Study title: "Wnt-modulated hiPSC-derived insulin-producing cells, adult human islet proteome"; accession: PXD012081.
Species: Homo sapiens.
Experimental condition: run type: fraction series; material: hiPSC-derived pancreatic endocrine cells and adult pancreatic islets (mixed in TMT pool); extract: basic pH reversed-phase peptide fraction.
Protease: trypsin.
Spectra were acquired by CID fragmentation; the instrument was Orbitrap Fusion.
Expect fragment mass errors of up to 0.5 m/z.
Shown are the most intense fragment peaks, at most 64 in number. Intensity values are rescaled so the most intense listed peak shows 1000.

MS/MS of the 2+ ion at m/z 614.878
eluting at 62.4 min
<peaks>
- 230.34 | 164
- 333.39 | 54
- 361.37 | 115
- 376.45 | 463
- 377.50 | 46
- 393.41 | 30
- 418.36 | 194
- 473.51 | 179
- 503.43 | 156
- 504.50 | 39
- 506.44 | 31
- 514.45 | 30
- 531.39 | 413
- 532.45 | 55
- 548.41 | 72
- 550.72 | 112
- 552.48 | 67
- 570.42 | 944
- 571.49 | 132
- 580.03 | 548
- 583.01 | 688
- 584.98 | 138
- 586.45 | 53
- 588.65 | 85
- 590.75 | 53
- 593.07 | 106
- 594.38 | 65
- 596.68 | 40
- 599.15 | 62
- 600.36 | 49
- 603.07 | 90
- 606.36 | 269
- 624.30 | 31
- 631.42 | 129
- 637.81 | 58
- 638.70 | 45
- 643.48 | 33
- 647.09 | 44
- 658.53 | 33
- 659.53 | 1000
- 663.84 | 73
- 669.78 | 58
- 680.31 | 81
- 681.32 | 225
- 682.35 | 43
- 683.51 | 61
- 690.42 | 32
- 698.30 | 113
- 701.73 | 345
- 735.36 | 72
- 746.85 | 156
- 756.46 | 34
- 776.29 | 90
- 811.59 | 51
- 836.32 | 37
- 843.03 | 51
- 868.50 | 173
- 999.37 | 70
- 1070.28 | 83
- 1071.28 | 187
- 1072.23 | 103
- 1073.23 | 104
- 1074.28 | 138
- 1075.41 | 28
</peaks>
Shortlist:
#1 [+229.1629]-MGIQPPK[+229.1629]	0.50
#2 [+229.1629]-MGLQPPK[+229.1629]	0.50
Peaks accounted for (first sequence):
659.53 → b4
570.42 → y3
376.45 → y1
531.39 → b3
418.36 → b2
473.51 → y2
868.50 → y6
503.43 → a3
571.49 → y3 M+1
361.37 → b1
552.48 → y3-H2O
532.45 → b3 M+1
333.39 → a1
811.59 → y5
377.50 → y1 M+1
756.46 → b5